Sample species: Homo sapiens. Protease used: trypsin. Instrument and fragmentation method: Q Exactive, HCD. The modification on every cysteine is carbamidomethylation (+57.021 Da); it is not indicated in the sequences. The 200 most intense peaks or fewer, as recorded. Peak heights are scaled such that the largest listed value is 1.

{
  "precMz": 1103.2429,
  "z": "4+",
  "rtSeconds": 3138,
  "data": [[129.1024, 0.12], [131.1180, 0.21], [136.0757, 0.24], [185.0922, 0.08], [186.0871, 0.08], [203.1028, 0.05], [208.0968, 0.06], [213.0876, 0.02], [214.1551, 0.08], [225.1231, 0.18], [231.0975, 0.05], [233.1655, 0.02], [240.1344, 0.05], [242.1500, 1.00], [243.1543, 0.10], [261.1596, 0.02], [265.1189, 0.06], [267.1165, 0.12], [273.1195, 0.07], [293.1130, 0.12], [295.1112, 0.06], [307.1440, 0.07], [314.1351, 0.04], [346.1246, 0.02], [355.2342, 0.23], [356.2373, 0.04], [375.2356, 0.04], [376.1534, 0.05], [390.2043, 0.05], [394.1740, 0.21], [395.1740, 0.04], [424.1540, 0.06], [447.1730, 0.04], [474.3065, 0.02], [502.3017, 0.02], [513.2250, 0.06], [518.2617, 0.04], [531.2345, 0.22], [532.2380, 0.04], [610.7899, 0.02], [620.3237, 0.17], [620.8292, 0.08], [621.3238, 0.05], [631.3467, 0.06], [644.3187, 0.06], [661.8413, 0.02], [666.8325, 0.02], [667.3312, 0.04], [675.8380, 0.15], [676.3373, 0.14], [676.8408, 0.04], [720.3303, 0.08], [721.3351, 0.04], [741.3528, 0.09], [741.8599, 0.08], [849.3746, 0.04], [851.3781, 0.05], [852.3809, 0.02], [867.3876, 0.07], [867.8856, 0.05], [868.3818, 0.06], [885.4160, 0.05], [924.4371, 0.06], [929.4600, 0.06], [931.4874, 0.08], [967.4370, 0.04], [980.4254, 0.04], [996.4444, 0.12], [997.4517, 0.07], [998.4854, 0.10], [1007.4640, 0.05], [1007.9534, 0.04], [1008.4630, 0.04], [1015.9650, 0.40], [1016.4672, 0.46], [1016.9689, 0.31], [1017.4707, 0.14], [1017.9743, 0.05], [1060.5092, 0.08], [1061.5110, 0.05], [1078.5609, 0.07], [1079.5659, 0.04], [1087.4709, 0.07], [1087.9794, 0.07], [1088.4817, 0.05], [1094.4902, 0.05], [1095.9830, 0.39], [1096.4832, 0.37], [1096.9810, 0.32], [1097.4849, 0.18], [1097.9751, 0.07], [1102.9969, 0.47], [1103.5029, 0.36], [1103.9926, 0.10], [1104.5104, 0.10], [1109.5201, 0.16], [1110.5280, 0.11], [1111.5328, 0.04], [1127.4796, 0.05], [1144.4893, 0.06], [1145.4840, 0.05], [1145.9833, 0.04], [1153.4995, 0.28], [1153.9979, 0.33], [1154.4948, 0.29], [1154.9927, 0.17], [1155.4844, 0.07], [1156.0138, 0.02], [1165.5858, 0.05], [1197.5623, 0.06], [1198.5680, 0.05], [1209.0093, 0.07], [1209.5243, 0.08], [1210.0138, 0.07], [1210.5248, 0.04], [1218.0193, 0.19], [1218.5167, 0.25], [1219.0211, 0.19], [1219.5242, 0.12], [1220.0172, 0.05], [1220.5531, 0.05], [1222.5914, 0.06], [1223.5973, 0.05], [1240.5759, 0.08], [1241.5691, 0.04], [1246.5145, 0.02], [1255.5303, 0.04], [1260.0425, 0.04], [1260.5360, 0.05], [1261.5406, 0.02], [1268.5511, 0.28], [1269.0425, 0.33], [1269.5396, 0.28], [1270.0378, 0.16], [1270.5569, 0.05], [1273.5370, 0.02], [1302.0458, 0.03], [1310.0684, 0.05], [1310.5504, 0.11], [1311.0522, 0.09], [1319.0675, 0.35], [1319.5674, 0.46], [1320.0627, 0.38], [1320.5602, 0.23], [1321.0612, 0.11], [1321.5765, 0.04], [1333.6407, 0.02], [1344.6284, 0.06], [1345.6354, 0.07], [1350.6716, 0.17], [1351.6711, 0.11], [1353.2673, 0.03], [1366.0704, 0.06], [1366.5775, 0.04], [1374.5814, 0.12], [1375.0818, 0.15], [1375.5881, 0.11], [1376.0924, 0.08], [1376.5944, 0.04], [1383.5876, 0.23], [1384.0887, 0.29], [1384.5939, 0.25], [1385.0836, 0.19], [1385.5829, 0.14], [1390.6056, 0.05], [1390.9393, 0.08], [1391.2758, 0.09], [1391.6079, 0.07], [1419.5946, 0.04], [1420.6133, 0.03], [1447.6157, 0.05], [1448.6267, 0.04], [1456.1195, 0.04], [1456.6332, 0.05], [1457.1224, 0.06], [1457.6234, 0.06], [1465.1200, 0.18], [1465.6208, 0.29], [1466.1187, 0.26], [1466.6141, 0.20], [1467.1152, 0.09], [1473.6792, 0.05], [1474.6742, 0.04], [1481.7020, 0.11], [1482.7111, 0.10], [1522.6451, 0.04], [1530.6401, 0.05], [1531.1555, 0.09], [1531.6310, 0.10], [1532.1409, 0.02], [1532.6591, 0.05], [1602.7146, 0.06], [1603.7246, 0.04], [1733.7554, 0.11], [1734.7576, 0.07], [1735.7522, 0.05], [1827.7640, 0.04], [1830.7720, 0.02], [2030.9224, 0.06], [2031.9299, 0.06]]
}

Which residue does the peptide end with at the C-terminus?
K, lysine.

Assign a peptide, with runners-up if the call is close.
IQIFEKGDFSGQMYETTEDCPSIMEQ[Deamidated]FHMREIHSCK (confidence 0.98)

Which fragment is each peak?
mz,ion
307.1440,y2
394.1740,y3
531.2345,y4
644.3187,y5
929.4600,y7
1060.5092,y8
1197.5623,y9
1344.6284,y10
1473.6792,y11
1602.7146,y12
1733.7554,y13
867.3876,y13²⁺
967.4370,y15²⁺
2030.9224,y16
1015.9650,y16²⁺
1095.9830,y17²⁺
1153.4995,y18²⁺
1218.0193,y19²⁺
1268.5511,y20²⁺
1319.0675,y21²⁺
1383.5876,y22²⁺
1465.1200,y23²⁺
1530.6401,y24²⁺
242.1500,b2
355.2342,b3
502.3017,b4
631.3467,b5
931.4874,b8
1078.5609,b9
1165.5858,b10
1350.6716,b12
675.8380,b12²⁺
1481.7020,b13
741.3528,b13²⁺
129.1024,y1-H2O
513.2250,y4-H2O
1007.4640,y16-NH3²⁺
1087.4709,y17-NH3²⁺
1144.4893,y18-H2O²⁺
1209.0093,y19-H2O²⁺
1310.0684,y21-H2O²⁺
1310.5504,y21-NH3²⁺
1374.5814,y22-H2O²⁺
1456.1195,y23-H2O²⁺
225.1231,b2-NH3
1333.6407,b12-NH3
666.8325,b12-H2O²⁺
667.3312,b12-NH3²⁺
1273.5370,b22-H2O²⁺
214.1551,a2
474.3065,a4
185.0922,int PS
186.0871,int GQ
203.1028,int TT
213.0876,int ET-H2O
231.0975,int ET
233.1655,int IF-CO
261.1596,int IF
265.1189,int YE-CO
267.1165,int MY-CO
273.1195,int SGQ
293.1130,int YE
295.1112,int MY
346.1246,int TED
390.2043,int IFE
424.1540,int MYE
447.1730,int TTED
518.2617,int QIFE
136.0757,imm. Y
243.1543,b2 13C
356.2373,b3 13C
395.1740,y3 13C
532.2380,y4 13C
676.3373,b12²⁺ 13C
676.8408,b12²⁺ 13C2
741.8599,b13²⁺ 13C
867.8856,y13²⁺ 13C
868.3818,y13²⁺ 13C2
1016.4672,y16²⁺ 13C
1016.9689,y16²⁺ 13C2
1017.4707,y16²⁺ 13C3
1061.5110,y8 13C
1079.5659,b9 13C
1087.9794,y17-NH3²⁺ 13C
1088.4817,y17-NH3²⁺ 13C2
1096.4832,y17²⁺ 13C
1096.9810,y17²⁺ 13C2
1097.4849,y17²⁺ 13C3
1153.9979,y18²⁺ 13C
1154.4948,y18²⁺ 13C2
1154.9927,y18²⁺ 13C3
1198.5680,y9 13C
1218.5167,y19²⁺ 13C
1219.0211,y19²⁺ 13C2
1219.5242,y19²⁺ 13C3
1269.0425,y20²⁺ 13C
1269.5396,y20²⁺ 13C2
1270.0378,y20²⁺ 13C3
1311.0522,y21-NH3²⁺ 13C
1319.5674,y21²⁺ 13C
1320.0627,y21²⁺ 13C2
1320.5602,y21²⁺ 13C3
1345.6354,y10 13C
1351.6711,b12 13C
1375.0818,y22-H2O²⁺ 13C
1375.5881,y22-H2O²⁺ 13C2
1376.0924,y22-H2O²⁺ 13C3
1384.0887,y22²⁺ 13C
1384.5939,y22²⁺ 13C2
1385.0836,y22²⁺ 13C3
1456.6332,y23-H2O²⁺ 13C
1457.1224,y23-H2O²⁺ 13C2
1457.6234,y23-H2O²⁺ 13C3
1465.6208,y23²⁺ 13C
1466.1187,y23²⁺ 13C2
1466.6141,y23²⁺ 13C3
1474.6742,y11 13C
1482.7111,b13 13C
1603.7246,y12 13C
1734.7576,y13 13C
1735.7522,y13 13C2
2031.9299,y16 13C

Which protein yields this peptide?
Gamma-crystallin S (CRYGS, P22914), residues 96 to 131.